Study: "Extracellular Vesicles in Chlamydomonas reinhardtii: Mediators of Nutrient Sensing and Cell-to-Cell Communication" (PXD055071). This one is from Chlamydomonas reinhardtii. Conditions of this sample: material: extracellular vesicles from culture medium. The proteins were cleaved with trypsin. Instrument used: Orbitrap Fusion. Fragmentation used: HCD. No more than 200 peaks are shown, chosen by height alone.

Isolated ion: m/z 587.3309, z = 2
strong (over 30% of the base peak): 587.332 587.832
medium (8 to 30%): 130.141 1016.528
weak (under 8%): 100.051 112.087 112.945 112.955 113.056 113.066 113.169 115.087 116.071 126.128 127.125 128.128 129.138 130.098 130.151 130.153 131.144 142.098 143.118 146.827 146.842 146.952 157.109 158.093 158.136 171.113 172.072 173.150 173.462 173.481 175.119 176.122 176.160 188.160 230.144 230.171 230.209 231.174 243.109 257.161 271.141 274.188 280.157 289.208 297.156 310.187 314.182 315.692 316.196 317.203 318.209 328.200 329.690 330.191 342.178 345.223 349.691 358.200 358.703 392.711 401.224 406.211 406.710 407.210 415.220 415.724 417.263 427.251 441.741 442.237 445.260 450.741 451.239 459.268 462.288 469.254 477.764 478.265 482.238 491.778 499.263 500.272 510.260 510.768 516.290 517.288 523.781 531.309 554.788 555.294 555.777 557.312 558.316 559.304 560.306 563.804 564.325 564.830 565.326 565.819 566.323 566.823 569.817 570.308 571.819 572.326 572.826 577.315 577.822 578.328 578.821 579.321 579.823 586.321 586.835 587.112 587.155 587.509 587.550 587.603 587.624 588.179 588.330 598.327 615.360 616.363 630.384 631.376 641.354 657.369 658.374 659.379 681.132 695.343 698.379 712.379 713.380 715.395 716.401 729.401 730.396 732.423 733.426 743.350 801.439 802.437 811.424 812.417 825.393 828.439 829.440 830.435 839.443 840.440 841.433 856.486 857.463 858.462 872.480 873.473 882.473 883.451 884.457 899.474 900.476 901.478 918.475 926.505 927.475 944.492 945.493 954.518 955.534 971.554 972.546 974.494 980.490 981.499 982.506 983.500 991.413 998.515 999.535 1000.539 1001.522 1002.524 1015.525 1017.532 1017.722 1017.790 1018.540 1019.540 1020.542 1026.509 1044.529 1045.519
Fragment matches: y1 175.119, y2 274.188, y3 345.223, y4 459.268, y5 516.290, y6 615.360, y7 729.401, y8 857.463, b1 317.203, b2 445.260, b3 559.304, b4 658.374, b5 715.395, b6 829.440, b7 900.476, y1-H2O 157.109, y1-NH3 158.093, y2-NH3 257.161, y3-NH3 328.200, y4-NH3 442.237, y5-NH3 499.263, y6-NH3 598.327, y7-NH3 712.379, y8-NH3 840.440, b2-H2O 427.251, b6-H2O 811.424, b6-NH3 812.417, b7-H2O 882.473, b7-NH3 883.451, a1 289.208, a2 417.263, a3 531.309, a6 801.439, a7 872.480, parent-H2O 2+ 578.328, parent-NH3 2+ 578.821, parent 2+ 587.332, int AV-CO 143.118, int AV 171.113, int GN 172.072, int QN 243.109, int NVG 271.141, int QNV 342.178, immonium R-NH3 112.087, whole tag 230.171, tag reporter 126.128, tag reporter 127.125, tag reporter 128.128, tag reporter 129.138, tag reporter 130.141, tag reporter 131.144, y1 M+1 176.122, whole tag M+1 231.174, b1 M+1 318.209, b3 M+1 560.306, parent-NH3 2+ M+1 579.321, parent-NH3 2+ M+2 579.823, y6 M+1 616.363, b4 M+1 659.379, y7-NH3 M+1 713.380, b5 M+1 716.401, a6 M+1 802.437, y8 M+1 858.462, b7-NH3 M+1 884.457, b7 M+1 901.478
First choice: (tmt)-SQNVGNAVR
Estimated probability: 99%
Mass error: +0.7 ppm
Specificity: one end was not made by the enzyme